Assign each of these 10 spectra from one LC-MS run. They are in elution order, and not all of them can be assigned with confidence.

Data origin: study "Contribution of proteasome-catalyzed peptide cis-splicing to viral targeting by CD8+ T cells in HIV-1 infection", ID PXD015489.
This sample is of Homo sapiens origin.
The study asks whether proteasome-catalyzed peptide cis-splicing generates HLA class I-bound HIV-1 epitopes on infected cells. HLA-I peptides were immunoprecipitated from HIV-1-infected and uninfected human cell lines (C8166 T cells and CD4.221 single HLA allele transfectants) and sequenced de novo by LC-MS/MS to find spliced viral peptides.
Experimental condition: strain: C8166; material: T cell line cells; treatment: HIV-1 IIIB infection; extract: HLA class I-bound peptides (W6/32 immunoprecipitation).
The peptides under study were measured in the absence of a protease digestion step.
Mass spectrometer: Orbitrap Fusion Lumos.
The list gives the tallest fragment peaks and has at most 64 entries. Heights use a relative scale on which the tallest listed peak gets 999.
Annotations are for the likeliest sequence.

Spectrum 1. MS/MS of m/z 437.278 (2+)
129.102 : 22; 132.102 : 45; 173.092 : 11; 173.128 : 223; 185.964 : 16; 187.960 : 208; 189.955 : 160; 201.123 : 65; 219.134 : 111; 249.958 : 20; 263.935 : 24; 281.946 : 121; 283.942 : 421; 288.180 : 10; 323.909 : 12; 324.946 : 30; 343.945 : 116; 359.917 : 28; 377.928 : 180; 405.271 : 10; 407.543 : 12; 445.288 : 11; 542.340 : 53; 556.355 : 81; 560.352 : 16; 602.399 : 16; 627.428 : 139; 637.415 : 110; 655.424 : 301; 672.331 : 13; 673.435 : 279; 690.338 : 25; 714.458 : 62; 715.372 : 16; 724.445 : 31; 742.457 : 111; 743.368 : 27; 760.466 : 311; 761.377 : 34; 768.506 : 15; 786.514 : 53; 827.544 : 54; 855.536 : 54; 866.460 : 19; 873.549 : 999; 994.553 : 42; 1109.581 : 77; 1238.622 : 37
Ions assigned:
y1+: 132.102
y2+: 219.134
y5+: 602.399
y6+: 673.435
y7+: 786.514
b2+: 201.123
b5+: 556.355
b6+: 655.424
b7+: 742.457
y7-H2O+: 768.506
b6-H2O+: 637.415
b7-H2O+: 724.445
a2+: 173.128
a6+: 627.428
a7+: 714.458
precursor+: 873.549
ID: SLARKVSL
Conf.: 90%
Modified residues: none | Explained intensity: 55% | Cleavages seen: 6 of 7
Probably co-isolated: AEDKSWRVRY [z=3] - y6+ 866.460, y7+ 994.553, y8+ 1109.581, y9+ 1238.622

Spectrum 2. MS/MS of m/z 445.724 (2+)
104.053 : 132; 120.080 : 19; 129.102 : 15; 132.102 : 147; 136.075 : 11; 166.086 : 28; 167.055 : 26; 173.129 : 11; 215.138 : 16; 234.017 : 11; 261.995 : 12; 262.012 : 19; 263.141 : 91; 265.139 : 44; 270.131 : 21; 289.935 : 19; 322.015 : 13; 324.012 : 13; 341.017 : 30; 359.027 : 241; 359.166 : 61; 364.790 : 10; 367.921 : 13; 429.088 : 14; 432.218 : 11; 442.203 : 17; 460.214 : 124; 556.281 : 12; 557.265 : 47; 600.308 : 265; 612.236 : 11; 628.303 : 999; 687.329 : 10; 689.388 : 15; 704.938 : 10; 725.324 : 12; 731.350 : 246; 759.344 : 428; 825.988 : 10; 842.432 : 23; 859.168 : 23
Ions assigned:
y1+: 132.102
y2+: 263.141
b3+: 359.166
b4+: 460.214
b5+: 557.265
b6+: 628.303
b7+: 759.344
b4-H2O+: 442.203
b5-H2O++: 270.131
a4+: 432.218
a6+: 600.308
a7+: 731.350
immonium M: 104.053
ID: RSDTPAML
Conf.: 90%
Modified residues: none | Explained intensity: 79% | Cleavages seen: 5 of 7 | Protein's organism: Homo sapiens

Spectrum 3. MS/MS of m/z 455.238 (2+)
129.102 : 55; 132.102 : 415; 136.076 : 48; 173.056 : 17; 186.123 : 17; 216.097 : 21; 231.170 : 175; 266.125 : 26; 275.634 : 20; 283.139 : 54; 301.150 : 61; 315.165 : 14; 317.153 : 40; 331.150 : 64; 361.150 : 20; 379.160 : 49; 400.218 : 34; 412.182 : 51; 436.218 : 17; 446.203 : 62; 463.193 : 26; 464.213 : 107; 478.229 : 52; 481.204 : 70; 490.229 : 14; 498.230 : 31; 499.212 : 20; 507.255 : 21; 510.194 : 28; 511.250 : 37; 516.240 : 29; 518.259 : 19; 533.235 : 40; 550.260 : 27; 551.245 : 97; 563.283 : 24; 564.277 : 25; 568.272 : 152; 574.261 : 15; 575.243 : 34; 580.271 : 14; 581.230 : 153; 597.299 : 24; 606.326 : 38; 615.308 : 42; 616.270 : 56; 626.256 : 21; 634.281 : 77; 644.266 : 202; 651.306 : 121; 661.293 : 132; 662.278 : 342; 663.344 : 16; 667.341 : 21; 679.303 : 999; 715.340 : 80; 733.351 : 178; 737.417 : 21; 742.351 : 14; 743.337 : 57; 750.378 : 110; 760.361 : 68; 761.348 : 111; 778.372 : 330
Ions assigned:
y1+: 132.102
y2+: 231.170
y6+: 737.417
b2+: 173.056
b3+: 301.150
b4+: 464.213
b5+: 551.245
b6+: 679.303
b7+: 778.372
b3-H2O+: 283.139
b4-H2O+: 446.203
b5-H2O+: 533.235
b6-H2O+: 661.293
b6-NH3+: 662.278
b6-H2O++: 331.150
b7-H2O+: 760.361
b7-NH3+: 761.348
a4+: 436.218
a6+: 651.306
a7+: 750.378
internal-GK: 186.123
internal-SQ: 216.097
internal-SQV: 315.165
internal-YSQ-H2O: 361.150
internal-YSQ: 379.160
internal-YSQV: 478.229
internal-KYSQ: 507.255
immonium Y: 136.076
ID: DGKYSQVL
Conf.: 95%
Modified residues: none | Explained intensity: 67% | Cleavages seen: 6 of 7 | Protein's organism: Homo sapiens

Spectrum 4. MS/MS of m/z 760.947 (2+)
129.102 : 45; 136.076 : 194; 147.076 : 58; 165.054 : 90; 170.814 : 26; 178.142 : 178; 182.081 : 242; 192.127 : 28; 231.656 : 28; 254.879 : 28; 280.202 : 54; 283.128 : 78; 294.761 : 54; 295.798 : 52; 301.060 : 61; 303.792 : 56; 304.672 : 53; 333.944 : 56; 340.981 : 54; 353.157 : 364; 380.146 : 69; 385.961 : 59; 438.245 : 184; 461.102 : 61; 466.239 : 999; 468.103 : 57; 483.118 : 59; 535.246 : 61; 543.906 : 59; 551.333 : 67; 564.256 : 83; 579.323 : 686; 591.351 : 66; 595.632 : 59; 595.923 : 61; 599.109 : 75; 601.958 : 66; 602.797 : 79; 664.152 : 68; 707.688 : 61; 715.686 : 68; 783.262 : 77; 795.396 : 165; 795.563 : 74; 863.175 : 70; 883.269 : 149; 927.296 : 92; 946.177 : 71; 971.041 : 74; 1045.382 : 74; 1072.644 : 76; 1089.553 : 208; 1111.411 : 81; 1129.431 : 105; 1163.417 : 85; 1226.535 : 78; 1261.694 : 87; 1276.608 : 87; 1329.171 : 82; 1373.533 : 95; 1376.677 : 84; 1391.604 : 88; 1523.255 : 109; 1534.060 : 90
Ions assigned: nothing assigned
ID: none found

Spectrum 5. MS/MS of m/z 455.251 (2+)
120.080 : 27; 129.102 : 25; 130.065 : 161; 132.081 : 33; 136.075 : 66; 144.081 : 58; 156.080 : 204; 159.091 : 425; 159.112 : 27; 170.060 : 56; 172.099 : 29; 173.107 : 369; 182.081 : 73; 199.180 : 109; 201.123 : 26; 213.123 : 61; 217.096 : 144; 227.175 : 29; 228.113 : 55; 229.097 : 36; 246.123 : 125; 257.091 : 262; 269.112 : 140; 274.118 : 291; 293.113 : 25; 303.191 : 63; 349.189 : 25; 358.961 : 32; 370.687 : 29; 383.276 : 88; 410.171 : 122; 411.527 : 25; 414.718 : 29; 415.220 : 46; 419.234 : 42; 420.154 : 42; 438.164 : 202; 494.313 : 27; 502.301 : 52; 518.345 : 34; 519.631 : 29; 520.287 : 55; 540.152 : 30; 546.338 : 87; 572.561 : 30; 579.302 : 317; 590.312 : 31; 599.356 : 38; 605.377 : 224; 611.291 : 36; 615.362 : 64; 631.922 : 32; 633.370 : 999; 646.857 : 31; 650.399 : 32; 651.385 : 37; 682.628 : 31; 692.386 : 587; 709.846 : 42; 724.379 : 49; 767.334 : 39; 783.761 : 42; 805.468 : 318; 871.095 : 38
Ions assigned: nothing assigned
ID: unidentified

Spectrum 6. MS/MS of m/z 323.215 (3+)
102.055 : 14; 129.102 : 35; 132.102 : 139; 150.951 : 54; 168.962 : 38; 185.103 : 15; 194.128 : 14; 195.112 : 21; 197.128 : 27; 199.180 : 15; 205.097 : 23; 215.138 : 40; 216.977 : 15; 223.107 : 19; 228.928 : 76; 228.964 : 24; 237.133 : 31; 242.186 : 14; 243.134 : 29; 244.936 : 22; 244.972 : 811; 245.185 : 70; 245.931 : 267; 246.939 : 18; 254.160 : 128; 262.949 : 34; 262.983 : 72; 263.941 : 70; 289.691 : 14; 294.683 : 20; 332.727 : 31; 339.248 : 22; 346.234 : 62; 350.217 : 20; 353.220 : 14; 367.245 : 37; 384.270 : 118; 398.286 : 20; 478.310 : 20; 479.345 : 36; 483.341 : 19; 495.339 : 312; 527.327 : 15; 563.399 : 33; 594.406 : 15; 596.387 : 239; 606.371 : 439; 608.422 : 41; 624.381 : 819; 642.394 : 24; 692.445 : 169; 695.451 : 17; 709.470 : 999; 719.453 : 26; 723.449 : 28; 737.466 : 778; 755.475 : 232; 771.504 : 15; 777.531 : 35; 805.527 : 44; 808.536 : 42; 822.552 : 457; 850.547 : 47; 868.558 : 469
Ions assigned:
y1+: 132.102
b2+: 242.186
b3+: 398.286
b4+: 527.327
b5+: 624.381
b6+: 737.466
b5-H2O+: 606.371
b6-H2O+: 719.453
a5+: 596.387
a6+: 709.470
immonium E: 102.055
ID: KLREPLVL
Conf.: 95%
Modified residues: none | Explained intensity: 45% | Cleavages seen: 6 of 7 | Protein's organism: Homo sapiens

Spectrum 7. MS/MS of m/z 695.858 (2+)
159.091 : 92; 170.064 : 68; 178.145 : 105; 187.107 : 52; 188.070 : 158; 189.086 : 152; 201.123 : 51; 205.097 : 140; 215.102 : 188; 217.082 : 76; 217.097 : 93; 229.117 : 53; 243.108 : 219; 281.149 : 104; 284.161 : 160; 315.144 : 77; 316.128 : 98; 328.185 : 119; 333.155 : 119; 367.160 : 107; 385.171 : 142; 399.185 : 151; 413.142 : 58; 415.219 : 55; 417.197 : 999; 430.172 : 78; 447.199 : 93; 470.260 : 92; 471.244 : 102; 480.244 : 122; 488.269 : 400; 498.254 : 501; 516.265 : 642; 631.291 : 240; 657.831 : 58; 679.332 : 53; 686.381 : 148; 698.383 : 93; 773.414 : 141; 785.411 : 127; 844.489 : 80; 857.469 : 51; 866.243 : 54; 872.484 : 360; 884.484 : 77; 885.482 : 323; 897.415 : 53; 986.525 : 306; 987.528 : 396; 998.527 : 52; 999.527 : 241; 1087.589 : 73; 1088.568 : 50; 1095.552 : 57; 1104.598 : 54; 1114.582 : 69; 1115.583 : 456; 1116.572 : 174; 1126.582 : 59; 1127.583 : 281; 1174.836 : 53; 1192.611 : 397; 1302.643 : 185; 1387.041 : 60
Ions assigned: nothing assigned
ID: unknown

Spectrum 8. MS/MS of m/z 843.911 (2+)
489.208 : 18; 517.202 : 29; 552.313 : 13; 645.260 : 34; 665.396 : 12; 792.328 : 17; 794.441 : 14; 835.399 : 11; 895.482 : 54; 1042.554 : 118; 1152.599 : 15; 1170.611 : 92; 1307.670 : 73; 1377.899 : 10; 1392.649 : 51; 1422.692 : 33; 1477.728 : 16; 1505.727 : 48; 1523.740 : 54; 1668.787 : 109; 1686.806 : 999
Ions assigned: nothing assigned
ID: no peptide assigned

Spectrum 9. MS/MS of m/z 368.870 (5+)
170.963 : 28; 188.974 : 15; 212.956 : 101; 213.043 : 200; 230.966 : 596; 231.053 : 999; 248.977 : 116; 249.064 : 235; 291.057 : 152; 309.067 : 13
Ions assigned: nothing assigned
ID: no reliable match

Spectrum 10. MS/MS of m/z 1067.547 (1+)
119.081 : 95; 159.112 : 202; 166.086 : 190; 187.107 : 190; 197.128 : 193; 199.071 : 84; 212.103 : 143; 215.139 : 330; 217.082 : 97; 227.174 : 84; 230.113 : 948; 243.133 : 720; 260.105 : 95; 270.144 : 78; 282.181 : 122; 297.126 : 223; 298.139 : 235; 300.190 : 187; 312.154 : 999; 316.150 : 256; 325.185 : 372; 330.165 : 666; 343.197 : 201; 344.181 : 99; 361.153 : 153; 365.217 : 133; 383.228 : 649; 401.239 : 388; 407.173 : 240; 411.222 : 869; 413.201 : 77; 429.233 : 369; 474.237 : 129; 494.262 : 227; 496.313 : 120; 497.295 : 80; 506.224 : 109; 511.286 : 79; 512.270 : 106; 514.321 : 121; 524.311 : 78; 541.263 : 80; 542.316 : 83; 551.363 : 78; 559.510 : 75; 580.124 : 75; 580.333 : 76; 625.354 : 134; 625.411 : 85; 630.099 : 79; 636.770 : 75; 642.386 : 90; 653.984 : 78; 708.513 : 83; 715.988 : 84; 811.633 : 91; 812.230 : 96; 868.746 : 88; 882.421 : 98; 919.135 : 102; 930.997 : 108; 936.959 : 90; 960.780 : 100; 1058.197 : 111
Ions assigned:
y1+: 166.086
y2+: 297.126
b2+: 243.133
b3+: 330.165
b4+: 429.233
b5+: 542.316
y3-H2O+: 407.173
b4-H2O+: 411.222
b5-H2O+: 524.311
b6-H2O+: 625.354
a2+: 215.139
a4+: 401.239
a5+: 514.321
internal-SVI-H2O: 282.181
internal-ESV-H2O: 298.139
internal-SVI: 300.190
internal-ESV: 316.150
internal-ITQ-H2O: 325.185
internal-ITQ: 343.197
internal-TQM: 361.153
internal-ITQM: 474.237
ID: LESVITQMF
Conf.: 95%
Modified residues: none | Explained intensity: 47% | Cleavages seen: 6 of 8 | Protein's organism: Homo sapiens